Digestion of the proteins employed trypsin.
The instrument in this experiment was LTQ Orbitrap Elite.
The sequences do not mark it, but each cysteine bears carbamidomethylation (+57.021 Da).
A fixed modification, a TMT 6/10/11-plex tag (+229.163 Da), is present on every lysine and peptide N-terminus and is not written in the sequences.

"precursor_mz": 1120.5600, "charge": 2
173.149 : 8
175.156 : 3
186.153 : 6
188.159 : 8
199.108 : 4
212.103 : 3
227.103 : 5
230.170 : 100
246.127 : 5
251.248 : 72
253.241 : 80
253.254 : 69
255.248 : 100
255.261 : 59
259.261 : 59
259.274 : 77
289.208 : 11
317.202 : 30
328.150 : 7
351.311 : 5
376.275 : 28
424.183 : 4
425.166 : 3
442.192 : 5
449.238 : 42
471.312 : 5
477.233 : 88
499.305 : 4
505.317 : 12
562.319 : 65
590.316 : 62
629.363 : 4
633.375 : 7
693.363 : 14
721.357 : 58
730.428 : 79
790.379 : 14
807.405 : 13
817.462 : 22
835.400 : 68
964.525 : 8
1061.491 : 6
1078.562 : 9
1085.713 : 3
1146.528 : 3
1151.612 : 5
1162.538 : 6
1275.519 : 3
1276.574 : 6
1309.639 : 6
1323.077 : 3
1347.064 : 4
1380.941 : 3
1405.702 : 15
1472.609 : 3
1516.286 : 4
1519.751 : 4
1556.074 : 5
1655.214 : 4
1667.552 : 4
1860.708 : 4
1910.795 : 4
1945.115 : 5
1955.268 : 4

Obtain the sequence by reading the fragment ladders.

Precursor m/z 1120.5600, charge 2+, neutral mass 2239.105 Da.

y ions read from the C-terminal end; the starting point is water plus a proton (19.018):
y1 376.275: +357.257 = K(+229.16)
y2 505.317: +129.042 = E
y? 633.375: +128.058 = possibly Q, or A + G
y? 730.428: +97.053 = P
y? 817.462: +87.034 = S
y? 964.525: +147.063 = F
y? 1078.562: +114.037 = N
y? 1405.702: +327.140 = a gap, not read here
y? 1519.751: +114.049 = N
Delta (MH+ - last y): 720.36 = a gap, not read here

The b-ion series, read from the N-terminus, with a start of 1.007 (one proton):
b1 317.202: +316.195 = S with the terminal +229.16
b2 477.233: +160.031 = C(+57.02)
b3 590.316: +113.083 = L/I
b4 721.357: +131.041 = M
b5 835.400: +114.043 = N
b7 1061.491: +226.091 = possibly E + P
b8 1162.538: +101.047 = T
b9 1276.574: +114.036 = N

Together the steps give SCLMN[gap 226.091]TNFSP[gap 128.058]EK, with each open stretch written as its mass. Any L could be I.

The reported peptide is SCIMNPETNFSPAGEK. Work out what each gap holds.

The gap of 226.091 is PE, calculated 226.095.
The gap of 128.058 is AG, calculated 128.059.
Its calculated mass is 2239.102 Da, and the precursor gives 2239.105.

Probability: 99%
Ion assignments:
m/z 230.170: whole tag
m/z 477.233: b2
m/z 730.428: y5
m/z 835.400: b5
m/z 562.319: a3
m/z 590.316: b3
m/z 721.357: b4
m/z 449.238: a2
m/z 317.202: b1
m/z 376.275: y1
m/z 817.462: y6
m/z 1405.702: y11
m/z 693.363: a4
m/z 807.405: a5
m/z 505.317: y2
m/z 289.208: a1
m/z 1078.562: y8
m/z 964.525: y7
m/z 328.150: internal PET
m/z 633.375: y4
m/z 1162.538: b8
m/z 1061.491: b7
m/z 1276.574: b9
m/z 227.103: internal PE
m/z 442.192: internal NPET
m/z 1519.751: y12
m/z 199.108: internal PE-CO
m/z 212.103: internal NP